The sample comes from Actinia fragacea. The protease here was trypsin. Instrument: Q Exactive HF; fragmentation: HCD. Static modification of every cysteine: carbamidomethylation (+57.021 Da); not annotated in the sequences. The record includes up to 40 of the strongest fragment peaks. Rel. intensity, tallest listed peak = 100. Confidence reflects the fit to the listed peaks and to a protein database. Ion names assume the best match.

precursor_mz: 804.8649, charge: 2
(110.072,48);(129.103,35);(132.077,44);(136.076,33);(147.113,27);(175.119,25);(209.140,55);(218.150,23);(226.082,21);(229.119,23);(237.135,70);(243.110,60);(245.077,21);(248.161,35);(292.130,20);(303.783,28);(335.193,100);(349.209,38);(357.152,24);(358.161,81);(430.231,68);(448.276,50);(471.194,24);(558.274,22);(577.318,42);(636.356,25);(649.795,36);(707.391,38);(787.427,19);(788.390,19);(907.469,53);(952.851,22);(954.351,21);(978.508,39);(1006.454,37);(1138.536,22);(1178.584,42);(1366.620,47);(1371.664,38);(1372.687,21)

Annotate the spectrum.
147.113 (y1 +K), 248.161 (y2 +T), 349.209 (y3 +T), 448.276 (y4 +V), 636.356 (y6 +ST), 707.391 (y7 +A), 907.469 (y9 +AE), 978.508 (y10 +A), 1138.536 (y11 +C), 1366.620 (y13 +NN), 243.110 (b2 +NQ), 357.152 (b3 +N), 471.194 (b4 +N), 129.103 (y1-18), 226.082 (b2-17)

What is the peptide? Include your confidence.
#1 NQNNCAAEASTVTTK: confident, 99%

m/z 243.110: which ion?
The peak at m/z 243.110 is assigned to b2, which represents the first 2 residues (NQ), charge 1+.

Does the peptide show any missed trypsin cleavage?
None.